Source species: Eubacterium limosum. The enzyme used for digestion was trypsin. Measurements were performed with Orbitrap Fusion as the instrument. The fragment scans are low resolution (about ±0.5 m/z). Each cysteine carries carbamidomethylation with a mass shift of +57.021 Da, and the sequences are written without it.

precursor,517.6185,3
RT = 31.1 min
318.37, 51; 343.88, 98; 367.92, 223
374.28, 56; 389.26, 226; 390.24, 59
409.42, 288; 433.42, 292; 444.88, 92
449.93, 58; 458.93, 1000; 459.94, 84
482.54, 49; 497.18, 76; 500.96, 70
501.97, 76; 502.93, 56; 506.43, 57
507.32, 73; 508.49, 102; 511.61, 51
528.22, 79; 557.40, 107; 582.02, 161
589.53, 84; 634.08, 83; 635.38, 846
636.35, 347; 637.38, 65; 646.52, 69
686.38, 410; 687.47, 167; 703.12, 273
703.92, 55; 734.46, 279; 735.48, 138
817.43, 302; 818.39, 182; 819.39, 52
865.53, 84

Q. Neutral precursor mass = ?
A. With 1.00728 as the proton mass, (m/z − 1.00728) × 3 = 1549.834 Da.

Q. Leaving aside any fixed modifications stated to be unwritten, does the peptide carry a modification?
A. No, none to report.

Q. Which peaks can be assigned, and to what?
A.
318.37 y5^2+
343.88 b6^2+
367.92 y6^2+
374.28 y3
389.26 b3
390.24 b3 isotope
409.42 b7^2+
433.42 y7^2+
449.93 b8-H2O^2+
458.93 b8^2+
557.40 b5
582.02 y10^2+
589.53 b10^2+
635.38 y5
636.35 y5 isotope
646.52 b11^2+
686.38 b6
687.47 b6 isotope
703.12 b12^2+ or y12-H2O^2+
734.46 y6
735.48 y6 isotope
817.43 b7
818.39 b7 isotope
865.53 y7

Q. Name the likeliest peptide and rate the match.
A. KFLPAEMVNFNIK (99%)